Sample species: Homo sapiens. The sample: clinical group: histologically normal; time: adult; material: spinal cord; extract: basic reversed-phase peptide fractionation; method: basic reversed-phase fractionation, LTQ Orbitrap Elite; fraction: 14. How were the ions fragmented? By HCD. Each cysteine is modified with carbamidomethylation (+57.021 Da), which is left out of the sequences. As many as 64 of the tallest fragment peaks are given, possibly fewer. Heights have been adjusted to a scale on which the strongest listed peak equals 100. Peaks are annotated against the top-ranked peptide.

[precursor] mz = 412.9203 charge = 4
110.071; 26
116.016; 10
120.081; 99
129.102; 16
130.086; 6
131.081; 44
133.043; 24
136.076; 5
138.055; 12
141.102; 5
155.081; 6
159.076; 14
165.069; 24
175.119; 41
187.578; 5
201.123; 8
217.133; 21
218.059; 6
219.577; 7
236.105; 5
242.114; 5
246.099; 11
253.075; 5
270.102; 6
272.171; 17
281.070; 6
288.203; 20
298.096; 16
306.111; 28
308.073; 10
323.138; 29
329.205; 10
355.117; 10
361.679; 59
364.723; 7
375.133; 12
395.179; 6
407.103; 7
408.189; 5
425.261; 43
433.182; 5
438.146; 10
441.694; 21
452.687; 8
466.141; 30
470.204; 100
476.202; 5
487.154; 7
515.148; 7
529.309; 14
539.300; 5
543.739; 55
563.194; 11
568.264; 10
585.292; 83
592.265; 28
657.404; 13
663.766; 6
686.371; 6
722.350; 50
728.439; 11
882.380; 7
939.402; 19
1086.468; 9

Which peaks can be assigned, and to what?
y1 +R (175.119); y2 +L (288.203); y3 +H (425.261); y4 +C (585.292); y5 +H (722.350); y5^2 (361.679); y6 +C (882.380); y6^2 (441.694); y7 +G (939.402); y7^2 (470.204); y8 +F (1086.468); y8^2 (543.739); y9^2 +P (592.265); y9^3 (395.179); b2 +SA (159.076); b3 +M(+15.99) (306.111); b4 +C (466.141); b5 +P (563.194); y4-NH3 (568.264); y6-NH3^2 (433.182); y10-NH3^2 (663.766); b3-CH4SO (242.114); a2 (131.081); a4 (438.146); internal GC (218.059); internal CH-CO (270.102); internal CH (298.096); internal M(+15.99)C (308.073); internal GCH (355.117); internal GCHC (515.148); imm H (110.071); imm F (120.081); imm C(cam) (133.043)

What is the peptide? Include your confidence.
SAM(+15.99)CPFGCHCHLR (prob. 0.99)

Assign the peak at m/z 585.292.
m/z 585.292 is identified as y4, representing the last 4 residues (CHLR), charge 1+.

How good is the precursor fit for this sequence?
Compared with the calculated m/z (412.9204), the error amounts to -0.4 ppm.

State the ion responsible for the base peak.
The signal at m/z 470.204 is annotated y7^2: the last 7 residues (GCHCHLR), charge 2+.